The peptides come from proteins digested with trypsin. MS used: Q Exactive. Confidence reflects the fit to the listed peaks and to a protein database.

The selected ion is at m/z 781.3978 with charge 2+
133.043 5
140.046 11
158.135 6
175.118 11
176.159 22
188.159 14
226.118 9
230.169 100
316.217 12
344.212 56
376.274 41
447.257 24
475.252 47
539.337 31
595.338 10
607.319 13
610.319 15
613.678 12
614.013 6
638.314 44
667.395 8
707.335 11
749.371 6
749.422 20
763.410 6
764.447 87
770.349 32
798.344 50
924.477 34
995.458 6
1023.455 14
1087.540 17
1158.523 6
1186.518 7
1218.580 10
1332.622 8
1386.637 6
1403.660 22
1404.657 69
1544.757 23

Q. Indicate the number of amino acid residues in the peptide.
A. The peptide has 8 residues.

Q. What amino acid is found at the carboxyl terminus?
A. Lysine [K].

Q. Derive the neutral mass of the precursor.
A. By the relation M = (m/z − 1.00728) × 2, M is 1560.781 Da.

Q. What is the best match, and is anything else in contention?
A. [+229.1629]-NMYC[+57.0215]PQYK[+229.1629]
Confidence: high, 99%

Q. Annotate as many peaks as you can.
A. 133.04 C(cam) immonium, 226.12 int(PQ), 230.17 whole tag, 316.22 a1+, 344.21 b1+, 376.27 y1+, 447.26 a2+, 475.25 b2+, 539.34 y2+, 610.32 a3+, 638.31 b3+, 667.40 y3+, 764.45 y4+, 770.35 a4+, 798.34 b4+, 924.48 y5+, 995.46 a6+, 1023.46 b6+, 1087.54 y6+, 1158.52 a7+, 1186.52 b7+, 1218.58 y7+

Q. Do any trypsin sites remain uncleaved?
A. Zero missed sites.